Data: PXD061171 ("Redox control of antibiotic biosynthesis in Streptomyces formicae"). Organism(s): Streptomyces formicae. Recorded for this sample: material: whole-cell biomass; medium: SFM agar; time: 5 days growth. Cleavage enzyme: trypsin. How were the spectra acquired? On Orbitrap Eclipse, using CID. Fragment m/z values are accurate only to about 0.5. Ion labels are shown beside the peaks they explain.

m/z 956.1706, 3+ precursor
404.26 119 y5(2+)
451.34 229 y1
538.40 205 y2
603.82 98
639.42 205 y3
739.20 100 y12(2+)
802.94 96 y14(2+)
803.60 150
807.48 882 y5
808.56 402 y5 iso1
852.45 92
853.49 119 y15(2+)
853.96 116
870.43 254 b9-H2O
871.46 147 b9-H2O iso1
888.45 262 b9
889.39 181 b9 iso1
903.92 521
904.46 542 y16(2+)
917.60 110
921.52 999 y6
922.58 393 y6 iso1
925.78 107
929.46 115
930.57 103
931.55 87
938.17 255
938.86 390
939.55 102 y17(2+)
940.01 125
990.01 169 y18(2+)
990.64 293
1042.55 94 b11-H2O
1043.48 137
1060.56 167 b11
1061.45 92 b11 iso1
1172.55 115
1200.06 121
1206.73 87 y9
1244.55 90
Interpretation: LTDDAGTTITATTGANGVATLNPATSK(tmtpro)
Match confidence: highly likely
Competing matches: none found
Formula: C114[13C]7H205N31[15N]2O46
Calculated mass: 2865.4892 Da
Precursor mass error: +0.3 ppm
Bond coverage: 12 of 26
Taxon: Streptomyces formicae